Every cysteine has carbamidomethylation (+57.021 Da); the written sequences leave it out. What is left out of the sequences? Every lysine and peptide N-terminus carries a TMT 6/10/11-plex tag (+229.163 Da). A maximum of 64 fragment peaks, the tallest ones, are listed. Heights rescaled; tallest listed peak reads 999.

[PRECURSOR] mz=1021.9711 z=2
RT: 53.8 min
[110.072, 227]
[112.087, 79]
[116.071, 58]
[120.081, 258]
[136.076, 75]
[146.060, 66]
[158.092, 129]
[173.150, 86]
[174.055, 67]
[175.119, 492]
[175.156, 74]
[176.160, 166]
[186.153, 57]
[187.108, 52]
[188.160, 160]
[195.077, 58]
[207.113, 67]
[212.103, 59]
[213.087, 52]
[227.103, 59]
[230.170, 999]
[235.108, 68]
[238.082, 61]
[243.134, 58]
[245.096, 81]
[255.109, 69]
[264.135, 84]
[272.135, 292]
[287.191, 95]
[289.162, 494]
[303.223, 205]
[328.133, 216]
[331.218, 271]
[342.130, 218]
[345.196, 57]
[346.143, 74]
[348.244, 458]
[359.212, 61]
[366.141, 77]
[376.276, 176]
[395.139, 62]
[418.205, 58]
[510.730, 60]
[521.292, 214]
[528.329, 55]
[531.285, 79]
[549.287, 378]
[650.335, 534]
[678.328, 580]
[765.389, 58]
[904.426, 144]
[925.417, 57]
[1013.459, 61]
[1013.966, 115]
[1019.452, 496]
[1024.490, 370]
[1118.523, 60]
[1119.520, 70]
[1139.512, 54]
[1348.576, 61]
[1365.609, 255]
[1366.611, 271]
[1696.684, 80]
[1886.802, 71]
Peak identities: R-NH3 immonium 112.087, F immonium 120.081, y1-NH3 158.092, y1 175.119, internal SF-CO 207.113, internal EP 227.103, tag ion 230.170, internal SF 235.108, internal LE 243.134, y2-NH3 272.135, y2 289.162, a1 303.223, b1 331.218, internal PED 342.130, internal CSF 395.139, y3 418.205, a2 521.292, y4 531.285, b2 549.287, a3 650.335, b3 678.328, y6 765.389, b5 904.426, y7 925.417, precursor-NH3 2+ 1013.459, precursor-NH3 2+ 13C 1013.966, b6 1019.452, y8 1024.490, b7 1118.523, b7 13C 1119.520, y9 1139.512, y11-NH3 1348.576
Candidate: TW[+31.9898]EPEDVCSFLENR, probability 90%
Formula: C85[13C]4H132N21[15N]O31S
Calculated mass: 2041.9254 Da
Backbone bonds with an ion: 11 of 13
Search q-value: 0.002
Protein's organism: Mus musculus
Observed mass: 2041.928 Da
Order taken from the database: P4-E5, S9-F10

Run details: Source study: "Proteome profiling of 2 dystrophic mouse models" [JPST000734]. The sample was prepared from Mus musculus. The enzyme used for digestion was trypsin. Fragment spectra were generated by HCD and measured on Q Exactive.